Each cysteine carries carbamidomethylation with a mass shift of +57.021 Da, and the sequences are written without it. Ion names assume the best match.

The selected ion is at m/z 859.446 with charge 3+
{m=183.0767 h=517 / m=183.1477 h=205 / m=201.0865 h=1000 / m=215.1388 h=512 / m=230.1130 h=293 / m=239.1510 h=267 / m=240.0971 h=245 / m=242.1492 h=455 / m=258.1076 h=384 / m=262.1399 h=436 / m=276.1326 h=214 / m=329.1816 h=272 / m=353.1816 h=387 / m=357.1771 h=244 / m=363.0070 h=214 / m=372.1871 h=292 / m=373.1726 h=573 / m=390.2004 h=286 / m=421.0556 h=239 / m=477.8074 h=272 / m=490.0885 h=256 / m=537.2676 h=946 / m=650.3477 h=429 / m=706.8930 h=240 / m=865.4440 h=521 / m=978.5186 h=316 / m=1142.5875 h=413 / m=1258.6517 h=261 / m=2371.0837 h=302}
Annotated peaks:
  183.0767 b2-H2O+
  201.0865 b2+
  215.1388 internal-TL
  230.1130 internal-TQ
  240.0971 internal-EQ-H2O
  242.1492 internal-QL
  258.1076 internal-EQ
  262.1399 y2+
  276.1326 internal-FQ
  329.1816 internal-VTQ
  357.1771 internal-VEQ
  372.1871 y3-H2O+
  373.1726 y3-NH3+
  390.2004 y3+
  537.2676 y4+
  650.3477 y5+
  865.4440 y7+
  978.5186 y8+
  1142.5875 b10+
Ranking:
#1 EAVEQLQKTDVTQQLNTLFQDK [90%]
Molecular formula: C111H182N30O40
Explained intensity: 76%
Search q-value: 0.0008
Source protein: Apolipoprotein A-IV (Apoa4, P02651)

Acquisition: Sample from Rattus rattus. The sample: material: limb bone; extract: acid-insoluble guanidine hydrochloride extract. Proteins were proteolysed with trypsin. Acquisition was done on Q Exactive HF.